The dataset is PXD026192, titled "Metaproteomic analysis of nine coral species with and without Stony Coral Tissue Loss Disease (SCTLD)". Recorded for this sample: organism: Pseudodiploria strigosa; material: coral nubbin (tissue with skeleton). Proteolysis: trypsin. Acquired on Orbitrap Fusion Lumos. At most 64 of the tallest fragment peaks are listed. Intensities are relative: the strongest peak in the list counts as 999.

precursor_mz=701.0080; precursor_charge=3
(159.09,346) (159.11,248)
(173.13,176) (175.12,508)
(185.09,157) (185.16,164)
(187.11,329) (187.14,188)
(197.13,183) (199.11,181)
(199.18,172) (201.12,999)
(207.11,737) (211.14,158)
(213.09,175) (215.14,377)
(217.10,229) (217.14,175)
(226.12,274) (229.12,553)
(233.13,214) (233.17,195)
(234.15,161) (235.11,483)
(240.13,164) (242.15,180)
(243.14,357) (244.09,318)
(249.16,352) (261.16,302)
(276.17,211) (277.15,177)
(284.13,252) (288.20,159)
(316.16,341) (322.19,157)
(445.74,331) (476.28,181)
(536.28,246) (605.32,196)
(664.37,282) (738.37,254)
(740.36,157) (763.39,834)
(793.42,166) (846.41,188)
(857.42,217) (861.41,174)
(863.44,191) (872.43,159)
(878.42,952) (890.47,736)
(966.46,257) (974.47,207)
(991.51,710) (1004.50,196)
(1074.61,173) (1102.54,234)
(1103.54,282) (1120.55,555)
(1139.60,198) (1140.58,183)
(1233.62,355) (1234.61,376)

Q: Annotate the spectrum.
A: y2 261.16; y4 536.28; y5 664.37; y6 793.42; y7 890.47; y7^2+ 445.74; b2 229.12; b8 966.46; a2 201.12

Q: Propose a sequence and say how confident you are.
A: DIFKDFAEMNPEKFQNK
Chance of being right: 0.99